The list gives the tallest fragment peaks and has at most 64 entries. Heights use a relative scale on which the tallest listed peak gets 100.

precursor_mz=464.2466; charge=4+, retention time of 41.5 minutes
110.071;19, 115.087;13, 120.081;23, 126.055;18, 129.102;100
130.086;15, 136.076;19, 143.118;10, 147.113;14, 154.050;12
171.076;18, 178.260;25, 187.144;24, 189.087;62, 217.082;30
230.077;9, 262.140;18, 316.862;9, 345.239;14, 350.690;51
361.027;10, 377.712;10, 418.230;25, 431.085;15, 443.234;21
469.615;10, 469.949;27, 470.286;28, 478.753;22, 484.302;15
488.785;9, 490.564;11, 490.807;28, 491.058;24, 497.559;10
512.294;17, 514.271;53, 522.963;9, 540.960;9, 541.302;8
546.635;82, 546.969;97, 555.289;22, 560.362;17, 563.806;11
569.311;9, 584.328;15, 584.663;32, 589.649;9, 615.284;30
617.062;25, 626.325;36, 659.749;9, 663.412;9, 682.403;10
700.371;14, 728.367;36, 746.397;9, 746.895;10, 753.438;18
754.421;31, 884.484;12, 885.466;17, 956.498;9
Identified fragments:
147.113: y1
262.140: y2
418.230: y4
555.289: y5
626.325: y6
754.421: y7
377.712: y7 2+
885.466: y8
443.234: y8 2+
956.498: y9
478.753: y9 2+
514.271: y10 2+
563.806: y11 2+
546.635: y16 3+
589.649: y17 3+
217.082: b2
615.284: b6
728.367: b7
129.102: y1-H2O
130.086: y1-NH3
189.087: a2
700.371: a7
110.071: immonium H
546.969: y16 3+ isotope
Assignment: SEGARNIVAAMKAHGVDK
How sure: 0.99
Modified residues: none | Molecular formula: C77H132N26O25S | Theoretical neutral mass: 1852.9578 Da | Mass error: -0.3 ppm | Backbone bonds with an ion: 13 of 17 | From protein: Flavin reductase (NADPH) (BLVRB, P30043) | Species: Homo sapiens

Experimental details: Derived from Homo sapiens. Conditions of this sample: material: brain tumor tissue; clinical group: medulloblastoma; extract: HLA class II immunoprecipitation (Tü39 and L243). Digestion enzyme: none used. Measured on Orbitrap Fusion Lumos (HCD).